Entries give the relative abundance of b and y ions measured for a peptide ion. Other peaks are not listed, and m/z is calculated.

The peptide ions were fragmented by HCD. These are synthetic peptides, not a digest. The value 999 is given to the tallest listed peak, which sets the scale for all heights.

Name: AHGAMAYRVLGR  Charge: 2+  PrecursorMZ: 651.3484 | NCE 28
175.119 709 y1
209.103 999 b2
232.140 118 y2
266.125 246 b3
337.162 252 b4
345.224 123 y3
444.293 201 y4
468.202 184 b5
539.240 141 b6
547.300 448 y10++
615.830 574 y11++
1070.556 126 b10
1093.594 323 y10
1127.578 332 b11

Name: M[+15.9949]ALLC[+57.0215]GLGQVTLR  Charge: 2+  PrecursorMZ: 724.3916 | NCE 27
175.119 57 y1
219.080 368 b2
288.203 38 y2
332.164 742 b3
389.251 136 y3
445.248 176 b4
488.319 73 y4
502.271 76 y9++
558.813 37 y10++
605.279 69 b5
615.355 70 y11++
616.378 52 y5
662.300 45 b6
673.399 400 y6
775.384 59 b7
786.483 96 y7
832.406 14 b8
843.505 568 y8
960.464 24 b9
1003.535 999 y9
1059.533 35 b10
1116.619 748 y10
1160.580 6 b11
1229.703 217 y11
1300.741 31 y12

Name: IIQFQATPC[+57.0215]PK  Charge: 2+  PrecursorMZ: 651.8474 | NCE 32
147.113 70 y1
227.175 337 b2
244.166 415 y2
355.234 343 b3
404.196 159 y3
501.249 999 y4
602.297 369 y5
630.361 12 b5
673.334 471 y6
701.398 20 b6
801.392 368 y7
948.461 734 y8
1076.519 348 y9
1189.603 33 y10

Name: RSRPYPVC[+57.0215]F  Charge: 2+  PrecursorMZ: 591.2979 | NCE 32
166.086 249 y1
326.117 999 y2
330.682 129 b5++
400.242 263 b3
428.743 241 b7++
508.758 285 b8++
522.238 273 y4
782.354 173 y6
1025.487 171 y8

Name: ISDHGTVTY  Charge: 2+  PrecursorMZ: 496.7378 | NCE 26
182.081 999 y1
201.123 53 b2
283.129 915 y2
306.143 5 b6++
355.677 17 b7++
382.197 17 y3
406.201 168 b8++
453.209 54 b4
483.245 5 y4
510.231 51 b5
611.278 203 b6
710.347 837 b7
792.352 32 y7
811.394 460 b8
879.384 128 y8

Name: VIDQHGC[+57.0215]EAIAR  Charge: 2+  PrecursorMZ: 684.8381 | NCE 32
175.119 137 y1
213.160 195 b2
246.156 83 y2
328.187 81 b3
359.240 52 y3
430.277 104 y4
456.245 33 b4
457.219 473 y8++
521.248 117 y9++
559.320 77 y5
578.762 504 y10++
593.304 109 b5
635.304 221 y11++
650.326 29 b6
719.350 137 y6
776.372 999 y7
810.356 19 b7
913.431 509 y8
939.399 36 b8
1010.436 53 b9
1041.489 104 y9
1123.520 36 b10
1156.516 350 y10
1194.557 28 b11
1269.600 17 y11